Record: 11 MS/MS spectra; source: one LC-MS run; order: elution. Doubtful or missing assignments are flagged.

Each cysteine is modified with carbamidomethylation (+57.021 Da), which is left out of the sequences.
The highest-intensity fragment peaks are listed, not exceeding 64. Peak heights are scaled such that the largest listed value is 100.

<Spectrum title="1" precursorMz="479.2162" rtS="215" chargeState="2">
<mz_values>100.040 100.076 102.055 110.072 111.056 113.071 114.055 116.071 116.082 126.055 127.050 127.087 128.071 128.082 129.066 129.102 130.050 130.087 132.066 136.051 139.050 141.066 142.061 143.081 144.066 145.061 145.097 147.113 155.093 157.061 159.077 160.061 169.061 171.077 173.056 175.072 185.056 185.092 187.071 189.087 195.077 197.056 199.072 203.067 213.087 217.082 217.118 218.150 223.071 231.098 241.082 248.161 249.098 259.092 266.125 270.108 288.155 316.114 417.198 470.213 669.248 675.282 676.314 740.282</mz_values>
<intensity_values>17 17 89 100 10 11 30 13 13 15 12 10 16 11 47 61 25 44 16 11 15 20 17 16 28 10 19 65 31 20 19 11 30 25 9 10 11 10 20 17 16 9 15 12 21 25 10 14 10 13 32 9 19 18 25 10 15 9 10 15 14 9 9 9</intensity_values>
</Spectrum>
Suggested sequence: none found

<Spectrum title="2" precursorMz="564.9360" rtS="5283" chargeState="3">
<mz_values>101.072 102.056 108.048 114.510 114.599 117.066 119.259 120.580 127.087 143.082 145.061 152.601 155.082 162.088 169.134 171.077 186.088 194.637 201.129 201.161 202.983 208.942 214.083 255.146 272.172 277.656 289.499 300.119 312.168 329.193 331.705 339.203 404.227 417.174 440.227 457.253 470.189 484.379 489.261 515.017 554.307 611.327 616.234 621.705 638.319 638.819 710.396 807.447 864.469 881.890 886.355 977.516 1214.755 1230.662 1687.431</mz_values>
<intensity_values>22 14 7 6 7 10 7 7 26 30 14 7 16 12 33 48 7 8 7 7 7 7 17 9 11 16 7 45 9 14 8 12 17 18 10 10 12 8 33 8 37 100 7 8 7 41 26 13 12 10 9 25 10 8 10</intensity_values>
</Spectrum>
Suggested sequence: GSSGQP(ox)GEP(ox)GPVGPQGPR
How sure: likely
Peak annotations:
y2 272.17
y3 329.19
y4 457.25
y5 554.31
y5^2 277.66
y6 611.33
y7 710.40
y8 807.45
y8^2 404.23
y9 864.47
y10 977.52
y10^2 489.26
y13^2 638.82
b2 145.06
b5 417.17
b10 886.36
y2-NH3 255.15
y3-NH3 312.17
y4-NH3 440.23
b3-H2O 214.08
a2 117.07
int. GP-CO 127.09
int. P(ox)G-CO 143.08
int. GP 155.08
int. P(ox)G 171.08
int. GQ 186.09
int. P(ox)GE 300.12
int. P(ox)GEP(ox)G 470.19
Q immonium 101.07
E immonium 102.06

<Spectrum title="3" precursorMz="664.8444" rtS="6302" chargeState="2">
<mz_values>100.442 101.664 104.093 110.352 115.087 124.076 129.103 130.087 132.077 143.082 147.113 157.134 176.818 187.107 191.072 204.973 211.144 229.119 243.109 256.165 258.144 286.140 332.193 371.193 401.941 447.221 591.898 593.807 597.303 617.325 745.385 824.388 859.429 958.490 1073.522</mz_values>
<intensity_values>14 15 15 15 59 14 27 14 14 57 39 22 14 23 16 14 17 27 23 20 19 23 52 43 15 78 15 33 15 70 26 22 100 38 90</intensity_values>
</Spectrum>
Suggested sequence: AAIDVNQGIN(deam)GQK
How sure: near certain
Elemental formula: C55H93N17O21 | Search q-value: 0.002 | Residues whose order the peaks leave open: G8-I9, G11-Q12
Peak annotations:
y1 147.11
y3 332.19
y4 447.22
y6 617.33
y7 745.39
y8 859.43
y9 958.49
y10 1073.52
y11^2 593.81
b2 143.08
b3 256.17
b4 371.19
y1-H2O 129.10
y1-NH3 130.09
y2-NH3 258.14
a2 115.09
int. ID 229.12
int. NQ 243.11
int. GIN(deam) 286.14

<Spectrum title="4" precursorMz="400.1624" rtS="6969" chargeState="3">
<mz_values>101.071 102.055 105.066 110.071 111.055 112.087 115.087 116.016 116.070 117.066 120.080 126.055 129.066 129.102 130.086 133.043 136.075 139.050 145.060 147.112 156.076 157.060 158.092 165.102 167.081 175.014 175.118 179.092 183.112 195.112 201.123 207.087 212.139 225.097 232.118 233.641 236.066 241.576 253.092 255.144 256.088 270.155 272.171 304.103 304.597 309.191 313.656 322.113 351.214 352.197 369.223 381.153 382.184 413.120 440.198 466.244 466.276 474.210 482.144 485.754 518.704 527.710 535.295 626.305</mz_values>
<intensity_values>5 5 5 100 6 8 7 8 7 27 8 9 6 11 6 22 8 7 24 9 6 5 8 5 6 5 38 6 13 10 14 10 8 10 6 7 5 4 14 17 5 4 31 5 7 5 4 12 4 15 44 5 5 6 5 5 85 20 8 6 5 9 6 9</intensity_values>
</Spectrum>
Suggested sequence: GSCDH(ox)CPPPR
How sure: likely
Peak annotations:
y1 175.12
y2 272.17
y3 369.22
y4 466.28
y4^2 233.64
y5 626.31
y5^2 313.66
y8^2 527.71
y9^3 381.15
b2 145.06
y1-NH3 158.09
y2-NH3 255.14
y3-H2O 351.21
y3-NH3 352.20
y8-H2O^2 518.70
a2 117.07
int. PP 195.11
H immonium 110.07
R-NH3 immonium 112.09
C(cam) immonium 133.04

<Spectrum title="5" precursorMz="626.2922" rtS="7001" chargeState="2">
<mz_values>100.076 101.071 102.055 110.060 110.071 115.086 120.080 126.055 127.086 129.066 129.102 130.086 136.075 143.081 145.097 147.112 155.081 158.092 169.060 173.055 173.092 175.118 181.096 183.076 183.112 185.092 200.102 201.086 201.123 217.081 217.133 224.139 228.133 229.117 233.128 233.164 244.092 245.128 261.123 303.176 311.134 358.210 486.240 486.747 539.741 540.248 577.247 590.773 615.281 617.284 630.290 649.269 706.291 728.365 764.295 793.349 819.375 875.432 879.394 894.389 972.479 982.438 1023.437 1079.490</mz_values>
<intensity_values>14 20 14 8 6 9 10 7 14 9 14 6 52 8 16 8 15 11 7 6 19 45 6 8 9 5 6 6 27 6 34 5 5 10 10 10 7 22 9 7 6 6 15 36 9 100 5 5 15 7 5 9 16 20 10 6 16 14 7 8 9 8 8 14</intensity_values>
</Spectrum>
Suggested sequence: ATP(ox)FIECNGAR
How sure: toss-up
Peak annotations:
y1 175.12
y3 303.18
y5 577.25
y6 706.29
y7 819.38
y9 1079.49
y9^2 540.25
y10^2 590.77
b2 173.09
y1-NH3 158.09
b2-H2O 155.08
a2 145.10
precursor-H2O^2 617.28
E immonium 102.06
F immonium 120.08

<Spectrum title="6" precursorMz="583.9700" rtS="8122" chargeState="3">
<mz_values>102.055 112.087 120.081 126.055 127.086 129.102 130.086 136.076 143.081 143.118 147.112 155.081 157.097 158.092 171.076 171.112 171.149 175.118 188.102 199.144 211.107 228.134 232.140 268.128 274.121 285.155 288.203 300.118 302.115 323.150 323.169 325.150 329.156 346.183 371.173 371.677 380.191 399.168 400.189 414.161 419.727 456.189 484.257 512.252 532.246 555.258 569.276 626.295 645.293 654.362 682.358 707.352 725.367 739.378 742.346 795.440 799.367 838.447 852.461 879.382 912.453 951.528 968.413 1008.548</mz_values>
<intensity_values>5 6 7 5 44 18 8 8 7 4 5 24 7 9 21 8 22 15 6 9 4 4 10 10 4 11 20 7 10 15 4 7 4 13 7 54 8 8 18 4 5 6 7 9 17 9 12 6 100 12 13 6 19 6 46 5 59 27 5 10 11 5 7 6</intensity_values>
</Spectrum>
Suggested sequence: VGPP(ox)GMIGLIGPP(ox)GENGR
How sure: likely
Next best: VGPPGM(ox)IGLIGPP(ox)GENGR (long shot)
Peak annotations (top candidate):
y1 175.12
y2 232.14
y3 346.18
y5 532.25
y6 645.29
y6^2 323.15
y7 742.35
y7^2 371.68
y8 799.37
y8^2 400.19
y9 912.45
b2 157.10
b6 555.26
b8 725.37
b9 838.45
b10 951.53
b11 1008.55
y1-NH3 158.09
y3-NH3 329.16
b8-H2O 707.35
a2 129.10
int. GP-CO 127.09
int. P(ox)G-CO 143.08
int. IG-CO 143.12
int. GP 155.08
int. P(ox)G 171.08
int. IG 171.11
int. PP(ox) 211.11
int. GPP(ox) 268.13
int. P(ox)GE 300.12
int. P(ox)GM 302.12
int. GPP(ox)G 325.15
int. PP(ox)GM 399.17
int. P(ox)GEN 414.16
int. PP(ox)GMI 512.25
int. PP(ox)GMIG 569.28
E immonium 102.06
R-NH3 immonium 112.09

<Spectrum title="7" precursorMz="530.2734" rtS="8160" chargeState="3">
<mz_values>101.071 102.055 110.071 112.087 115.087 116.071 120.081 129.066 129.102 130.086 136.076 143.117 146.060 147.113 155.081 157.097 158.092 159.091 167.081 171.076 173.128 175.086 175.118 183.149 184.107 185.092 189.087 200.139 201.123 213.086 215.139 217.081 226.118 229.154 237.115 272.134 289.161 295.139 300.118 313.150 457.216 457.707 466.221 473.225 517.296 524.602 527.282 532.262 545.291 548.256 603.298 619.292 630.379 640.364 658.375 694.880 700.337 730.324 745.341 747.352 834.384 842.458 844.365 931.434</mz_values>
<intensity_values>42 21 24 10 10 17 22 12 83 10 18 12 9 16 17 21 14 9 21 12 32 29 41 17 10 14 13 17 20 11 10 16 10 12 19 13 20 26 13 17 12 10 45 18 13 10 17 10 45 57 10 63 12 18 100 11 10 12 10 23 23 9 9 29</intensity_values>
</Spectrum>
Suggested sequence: KSETVIPSQAGW(ox)NR
How sure: likely
Peak annotations:
y1 175.12
y2 289.16
y4 548.26
y5 619.29
y6 747.35
y7 834.38
y8 931.43
y8^2 466.22
b5 545.29
b6 658.38
b8 842.46
y1-NH3 158.09
y2-NH3 272.13
y3-H2O 473.23
y6-NH3 730.32
y8-H2O^2 457.22
y8-NH3^2 457.71
b5-H2O 527.28
b6-H2O 640.36
a5 517.30
a6 630.38
precursor-NH3^3 524.60
int. AG 129.07
int. PS-CO 157.10
int. PS-H2O 167.08
int. TV-CO 173.13
int. PS 185.09
int. SE-CO 189.09
int. TV 201.12
int. SE 217.08
int. PSQ-H2O 295.14
int. PSQ 313.15
Q immonium 101.07
E immonium 102.06
R-NH3 immonium 112.09
W immonium 159.09

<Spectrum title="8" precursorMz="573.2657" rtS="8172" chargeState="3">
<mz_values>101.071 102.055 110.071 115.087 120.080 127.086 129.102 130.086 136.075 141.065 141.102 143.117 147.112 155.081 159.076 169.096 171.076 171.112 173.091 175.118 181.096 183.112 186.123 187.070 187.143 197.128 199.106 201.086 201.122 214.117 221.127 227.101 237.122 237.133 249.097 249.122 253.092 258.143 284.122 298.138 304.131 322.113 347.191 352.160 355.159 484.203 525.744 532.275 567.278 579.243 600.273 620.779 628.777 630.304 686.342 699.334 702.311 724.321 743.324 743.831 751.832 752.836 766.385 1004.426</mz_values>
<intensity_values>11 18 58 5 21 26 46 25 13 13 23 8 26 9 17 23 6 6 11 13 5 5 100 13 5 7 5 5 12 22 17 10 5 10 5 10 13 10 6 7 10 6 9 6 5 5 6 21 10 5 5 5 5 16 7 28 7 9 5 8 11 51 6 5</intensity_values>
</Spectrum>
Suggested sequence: NVTFVH(ox)DCVGPEAEK
How sure: very likely
Elemental formula: C73H112N20O26S | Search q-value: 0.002 | Residues whose order the peaks leave open: N1-V2, D7-V9, G10-E12, A13-E14
Peak annotations:
y1 147.11
y3 347.19
y6 630.30
y9 1004.43
y10^2 579.24
y11^2 628.78
y12^2 702.31
y13^2 752.84
b2 214.12
y1-H2O 129.10
y1-NH3 130.09
y2-H2O 258.14
y13-H2O^2 743.83
b3-NH3 298.14
a2 186.12
int. GP-CO 127.09
int. GP 155.08
int. EA-CO 173.09
int. VT-H2O 183.11
int. PE-CO 199.11
int. EA 201.09
int. VT 201.12
int. TF-CO 221.13
int. PE 227.10
int. TF 249.12
int. GPE 284.12
int. GPEA 355.16
E immonium 102.06
H immonium 110.07
F immonium 120.08

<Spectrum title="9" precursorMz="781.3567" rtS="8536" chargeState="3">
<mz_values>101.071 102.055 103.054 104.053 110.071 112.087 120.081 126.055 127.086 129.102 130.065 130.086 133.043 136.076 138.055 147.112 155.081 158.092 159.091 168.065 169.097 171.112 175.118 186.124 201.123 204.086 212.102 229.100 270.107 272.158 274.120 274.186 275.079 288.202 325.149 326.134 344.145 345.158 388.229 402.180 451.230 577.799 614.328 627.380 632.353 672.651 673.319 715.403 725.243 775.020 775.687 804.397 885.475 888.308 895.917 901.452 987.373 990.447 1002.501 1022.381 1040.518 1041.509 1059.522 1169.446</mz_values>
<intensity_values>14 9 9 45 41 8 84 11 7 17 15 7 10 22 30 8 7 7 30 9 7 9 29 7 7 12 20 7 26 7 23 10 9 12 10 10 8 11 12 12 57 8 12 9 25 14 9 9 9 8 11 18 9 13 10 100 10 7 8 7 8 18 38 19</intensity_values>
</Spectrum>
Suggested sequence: AAMAGMSGACGGFIGTPGDMINVR isolated at M+1
How sure: near certain
Elemental formula: C96H157N29O31S4 | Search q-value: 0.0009 | Residues whose order the peaks leave open: A1-M3, M6-G12, G18-D19, M20-I21
Peak annotations:
y1 175.12
y2 274.19
y3 388.23
y5 632.35
y7 804.40
y8 901.45
y8^2 451.23
y9 1002.50
y10 1059.52
b3 274.12
b4 345.16
b5 402.18
b12 1022.38
b13 1169.45
y1-NH3 158.09
y10-H2O 1041.51
y11-H2O^2 577.80
y18-H2O^2 895.92
y20-NH3^2 990.45
precursor-H2O^3 775.02
int. PG-CO 127.09
int. PG 155.08
int. IG 171.11
int. PGD 270.11
int. IGT 272.16
int. CGG 275.08
M immonium 104.05
R-NH3 immonium 112.09
F immonium 120.08
C(cam) immonium 133.04

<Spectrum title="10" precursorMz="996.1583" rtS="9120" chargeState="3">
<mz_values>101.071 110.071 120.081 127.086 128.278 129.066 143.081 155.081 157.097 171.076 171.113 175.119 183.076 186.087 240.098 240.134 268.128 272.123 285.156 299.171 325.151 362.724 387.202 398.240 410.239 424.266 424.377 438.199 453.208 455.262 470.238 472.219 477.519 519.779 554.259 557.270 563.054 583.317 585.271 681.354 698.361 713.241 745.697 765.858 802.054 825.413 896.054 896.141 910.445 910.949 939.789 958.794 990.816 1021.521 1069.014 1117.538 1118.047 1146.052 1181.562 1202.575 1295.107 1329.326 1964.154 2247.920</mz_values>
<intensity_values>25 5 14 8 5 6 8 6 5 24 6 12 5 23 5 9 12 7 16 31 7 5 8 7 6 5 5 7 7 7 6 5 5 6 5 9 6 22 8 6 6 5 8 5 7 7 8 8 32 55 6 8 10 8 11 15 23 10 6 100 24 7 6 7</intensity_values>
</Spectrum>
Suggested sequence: IGQVGQP(ox)GPP(ox)GFP(ox)GPP(ox)GSWAPSRGFTFAR
How sure: long shot
Peak annotations:
y1 175.12
y6 698.36
y9^2 519.78
y15^2 825.41
y17^2 910.45
y20^2 1069.01
y21^2 1117.54
y22^2 1146.05
y23^2 1202.58
y25^2 1295.11
b2 171.11
b3 299.17
b4 398.24
b5 455.26
b6 583.32
y9-NH3 1021.52
int. GP-CO 127.09
int. P(ox)G-CO 143.08
int. GP 155.08
int. VG 157.10
int. P(ox)G 171.08
int. GQ 186.09
int. P(ox)GP 268.13
int. GQV 285.16
int. GPP(ox)G 325.15
int. P(ox)GPP(ox)G 438.20
Q immonium 101.07
F immonium 120.08
y17^2+i 910.95
y21^2+i 1118.05

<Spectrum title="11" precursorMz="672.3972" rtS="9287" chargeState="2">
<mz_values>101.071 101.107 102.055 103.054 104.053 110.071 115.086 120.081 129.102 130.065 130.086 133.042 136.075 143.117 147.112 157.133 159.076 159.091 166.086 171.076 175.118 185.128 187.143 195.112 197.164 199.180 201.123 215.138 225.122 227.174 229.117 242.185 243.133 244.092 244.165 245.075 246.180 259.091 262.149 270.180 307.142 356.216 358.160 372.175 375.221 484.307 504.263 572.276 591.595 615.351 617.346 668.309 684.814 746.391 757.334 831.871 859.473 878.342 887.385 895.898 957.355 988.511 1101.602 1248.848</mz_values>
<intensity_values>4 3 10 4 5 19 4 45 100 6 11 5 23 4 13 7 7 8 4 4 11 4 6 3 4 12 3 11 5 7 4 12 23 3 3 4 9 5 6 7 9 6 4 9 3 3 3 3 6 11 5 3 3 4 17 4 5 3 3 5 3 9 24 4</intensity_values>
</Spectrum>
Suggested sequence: IKLELEIEEVK isolated at M+1
How sure: near certain
Elemental formula: C61H107N13O20 | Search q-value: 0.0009 | Residues whose order the peaks leave open: none
Peak annotations:
y1 147.11
y2 246.18
y3 375.22
y4 504.26
y5 617.35
y6 746.39
y7 859.47
y8 988.51
y9 1101.60
y10^2 615.35
b2 242.19
b4 484.31
y1-H2O 129.10
y1-NH3 130.09
K immonium 101.11
E immonium 102.06

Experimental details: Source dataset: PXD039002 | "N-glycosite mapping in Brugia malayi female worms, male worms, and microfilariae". Origin (species): Brugia malayi. Sample details: material: whole worms; time: adult male; treatment: PNGase F deglycosylation in 18O water; extract: total tryptic peptides (no enrichment). The digesting enzyme was trypsin. Measured on Q Exactive.